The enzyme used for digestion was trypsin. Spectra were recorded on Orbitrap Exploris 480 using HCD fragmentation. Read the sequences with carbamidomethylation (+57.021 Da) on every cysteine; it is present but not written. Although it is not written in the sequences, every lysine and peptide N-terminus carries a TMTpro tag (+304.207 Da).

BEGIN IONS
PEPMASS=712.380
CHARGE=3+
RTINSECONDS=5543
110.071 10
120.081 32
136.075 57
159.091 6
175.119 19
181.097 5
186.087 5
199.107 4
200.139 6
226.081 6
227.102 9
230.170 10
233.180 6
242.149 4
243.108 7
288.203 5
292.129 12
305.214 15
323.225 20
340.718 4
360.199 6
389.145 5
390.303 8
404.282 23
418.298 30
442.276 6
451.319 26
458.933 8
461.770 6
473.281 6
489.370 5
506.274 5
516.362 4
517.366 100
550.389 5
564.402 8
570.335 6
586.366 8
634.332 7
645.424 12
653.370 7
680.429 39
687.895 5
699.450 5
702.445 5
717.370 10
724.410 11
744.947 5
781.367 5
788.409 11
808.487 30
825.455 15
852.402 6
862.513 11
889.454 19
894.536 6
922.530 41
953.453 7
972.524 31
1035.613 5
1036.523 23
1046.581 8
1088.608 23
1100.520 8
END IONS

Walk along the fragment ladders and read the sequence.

The precursor m/z of 712.380 at charge 3+ translates to a neutral mass of 2134.118 Da.

y ions read from the C-terminal end; the starting point is water plus a proton (19.018):
y1 175.119: +156.101 = R
y2 288.203: +113.084 = L/I
y4 506.274: +218.071 = a gap that could be A + M(+15.99), or M + S
y5 634.332: +128.058 = Q
y6 781.367: +147.035 = M(+15.99)
y7 852.402: +71.035 = A
y8 953.453: +101.051 = T
y9 1100.520: +147.067 = F
Last y ion to MH+: 1034.61 = a stretch of undetermined residues

From the N-terminus, the b series, with one proton (1.007) as its origin:
b1 418.298: +417.291 = L/I with the terminal +304.21
b2 517.366: +99.068 = V
b3 680.429: +163.063 = Y
b4 808.487: +128.058 = Q
b5 922.530: +114.043 = N
b6 1035.613: +113.083 = L/I

That gives LVYQNLFTAM(ox)Q[gap 218.071]LR; these steps do not settle the rest. I and L are not distinguished.

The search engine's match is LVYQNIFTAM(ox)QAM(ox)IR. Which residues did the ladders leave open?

AM(ox) weighs 218.073, for the gap of 218.071.
Whole peptide: calculated 2134.124 Da, measured 2134.118.

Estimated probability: 0.99
Peak annotations: 120.081 [imm(F)], 136.075 [imm(Y)], 175.119 [y1], 243.108 [QN internal], 288.203 [y2], 292.129 [YQ internal], 305.214 [whole tag], 390.303 [a1], 418.298 [b1], 442.276 [y4-64], 489.370 [a2], 506.274 [y4], 517.366 [b2], 570.335 [y5-64], 634.332 [y5], 680.429 [b3], 717.370 [y6-64], 781.367 [y6], 788.409 [y7-64], 808.487 [b4], 852.402 [y7], 889.454 [y8-64], 894.536 [a5], 922.530 [b5], 953.453 [y8], 1035.613 [b6], 1036.523 [y9-64], 1100.520 [y9]